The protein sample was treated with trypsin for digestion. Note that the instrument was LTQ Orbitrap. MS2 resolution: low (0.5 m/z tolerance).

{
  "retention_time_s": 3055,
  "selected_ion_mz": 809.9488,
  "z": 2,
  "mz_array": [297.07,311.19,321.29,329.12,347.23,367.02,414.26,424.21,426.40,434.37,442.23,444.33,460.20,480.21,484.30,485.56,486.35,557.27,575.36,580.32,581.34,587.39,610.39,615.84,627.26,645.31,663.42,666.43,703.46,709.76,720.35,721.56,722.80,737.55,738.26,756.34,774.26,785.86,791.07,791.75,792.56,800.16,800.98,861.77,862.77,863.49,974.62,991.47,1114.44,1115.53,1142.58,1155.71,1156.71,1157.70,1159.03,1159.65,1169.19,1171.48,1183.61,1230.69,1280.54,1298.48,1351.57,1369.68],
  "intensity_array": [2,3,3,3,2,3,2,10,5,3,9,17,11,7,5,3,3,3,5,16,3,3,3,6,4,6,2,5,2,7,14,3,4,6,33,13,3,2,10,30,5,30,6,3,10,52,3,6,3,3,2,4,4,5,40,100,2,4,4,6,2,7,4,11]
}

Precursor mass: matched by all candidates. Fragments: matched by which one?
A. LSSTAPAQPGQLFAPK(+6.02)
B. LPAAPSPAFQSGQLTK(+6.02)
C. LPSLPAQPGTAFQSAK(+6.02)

Best fit: A

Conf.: confident
Identified fragments:
y_3+ +APK(+6.02)	321.29
y_5+ +LF	581.34
y_8+ +PGQ	863.49
y_9+ +Q	991.47
y_11+ +PA	1159.65
y_11++	580.32
y_12+ +A	1230.69
y_12++	615.84
y_13++ +T	666.43
b_5+	460.20
b_6+ +P	557.27
b_8+ +AQ	756.34
b_14+	1369.68
y_11-NH3+	1142.58
b_5-H2O+	442.23
b_7-H2O+	610.39
b_8-H2O+	738.26